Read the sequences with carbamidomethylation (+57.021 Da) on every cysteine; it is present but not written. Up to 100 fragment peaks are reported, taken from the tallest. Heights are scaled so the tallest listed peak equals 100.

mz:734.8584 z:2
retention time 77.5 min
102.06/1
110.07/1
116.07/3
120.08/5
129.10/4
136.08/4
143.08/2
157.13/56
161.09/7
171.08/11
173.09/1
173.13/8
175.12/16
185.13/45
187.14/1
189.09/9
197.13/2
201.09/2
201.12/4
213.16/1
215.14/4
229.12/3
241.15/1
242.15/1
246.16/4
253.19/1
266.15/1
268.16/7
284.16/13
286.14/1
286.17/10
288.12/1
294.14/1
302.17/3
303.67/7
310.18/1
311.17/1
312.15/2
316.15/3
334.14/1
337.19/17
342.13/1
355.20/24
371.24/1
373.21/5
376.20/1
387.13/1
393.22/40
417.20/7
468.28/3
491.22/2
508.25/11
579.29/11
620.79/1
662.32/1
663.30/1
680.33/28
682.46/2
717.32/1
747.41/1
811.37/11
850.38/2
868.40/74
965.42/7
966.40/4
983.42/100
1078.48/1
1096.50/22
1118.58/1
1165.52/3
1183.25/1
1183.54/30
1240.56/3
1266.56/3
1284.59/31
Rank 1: AITSIDGMTADFAR [firm]
Error: -0.4 ppm | Matched intensity: 90% | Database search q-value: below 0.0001 | Species: Streptococcus mutans
Explained peaks: 120.08 is immonium F, 157.13 is a2, 161.09 is internal-TS-CO, 171.08 is internal-TS-H2O, 173.09 is internal-TA, 173.13 is internal-SI-CO, 175.12 is y1, 185.13 is b2, 187.14 is internal-IT-CO, 189.09 is internal-TS, 197.13 is internal-IT-H2O, 201.12 is internal-SI, 215.14 is internal-IT, 229.12 is internal-ID, 246.16 is y2, 268.16 is b3-H2O, 284.16 is internal-ITS-H2O, 286.14 is internal-IDG, 286.17 is b3, 288.12 is internal-TAD, 302.17 is internal-ITS, 316.15 is internal-SID, 334.14 is internal-ADF, 355.20 is b4-H2O, 373.21 is b4, 376.20 is y3-NH3, 393.22 is y3, 417.20 is internal-TSID, 468.28 is b5-H2O, 491.22 is y4-NH3, 508.25 is y4, 579.29 is y5, 662.32 is y6-H2O, 680.33 is y6, 811.37 is y7, 850.38 is y8-H2O, 868.40 is y8, 965.42 is y9-H2O, 966.40 is y9-NH3, 983.42 is y9, 1096.50 is y10, 1165.52 is y11-H2O, 1183.54 is y11, 1284.59 is y12

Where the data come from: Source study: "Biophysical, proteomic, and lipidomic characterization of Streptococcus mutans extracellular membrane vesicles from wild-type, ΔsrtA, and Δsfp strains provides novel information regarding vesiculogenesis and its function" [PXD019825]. Sample origin: Streptococcus mutans serotype C. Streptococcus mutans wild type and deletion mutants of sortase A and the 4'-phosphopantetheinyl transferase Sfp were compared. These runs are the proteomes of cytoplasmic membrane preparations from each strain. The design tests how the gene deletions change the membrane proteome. Sample conditions: material: cytoplasmic membrane; medium: Terleckyj defined medium; genotype: wild type. Digested with trypsin. The spectra were recorded on Q Exactive HF.